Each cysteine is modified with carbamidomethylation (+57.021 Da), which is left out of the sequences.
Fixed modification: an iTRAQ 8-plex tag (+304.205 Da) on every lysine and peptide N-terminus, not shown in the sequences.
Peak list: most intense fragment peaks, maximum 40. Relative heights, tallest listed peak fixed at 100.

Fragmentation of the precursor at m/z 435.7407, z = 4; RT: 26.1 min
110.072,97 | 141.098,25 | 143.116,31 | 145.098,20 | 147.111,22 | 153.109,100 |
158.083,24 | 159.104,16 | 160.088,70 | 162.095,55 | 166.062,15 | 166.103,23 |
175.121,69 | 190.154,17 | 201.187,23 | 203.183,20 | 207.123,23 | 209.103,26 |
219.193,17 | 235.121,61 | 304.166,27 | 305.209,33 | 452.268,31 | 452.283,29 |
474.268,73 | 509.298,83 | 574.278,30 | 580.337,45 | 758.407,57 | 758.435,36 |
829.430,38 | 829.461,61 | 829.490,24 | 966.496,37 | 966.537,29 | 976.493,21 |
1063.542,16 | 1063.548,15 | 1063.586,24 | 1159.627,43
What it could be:
1) FGAPPHAGGGIGLER - 0.99
Theoretical neutral mass: 1738.9422 Da; Intensity explained: 39%; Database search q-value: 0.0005; From protein: Aspartate--tRNA ligase, cytoplasmic (Dars1, Q922B2); Location: 461-475; Observed mass: 1738.934 Da
Labelled peaks: 110.072 is imm. H | 509.298 is b2 | 474.268 is y4 | 175.121 is y1 | 829.461 is y9 | 758.407 is y8 | 580.337 is b3 | 966.496 is y10 | 452.283 is b1 | 304.166 is y2 | 1063.548 is y11

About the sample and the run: This one is from Mus musculus. Recorded for this sample: material: cultured fibroblast cells; time: 24 h treatment; medium: DMEM with 10% fetal bovine serum; mixed in run: normal NIH-3T3 and Ras-transformed NIH-3T3 cells treated with vehicle (DMSO), geldanamycin, PU-H71 or pochoxime A. Digestion of the proteins employed trypsin. The instrument was TripleTOF 5600.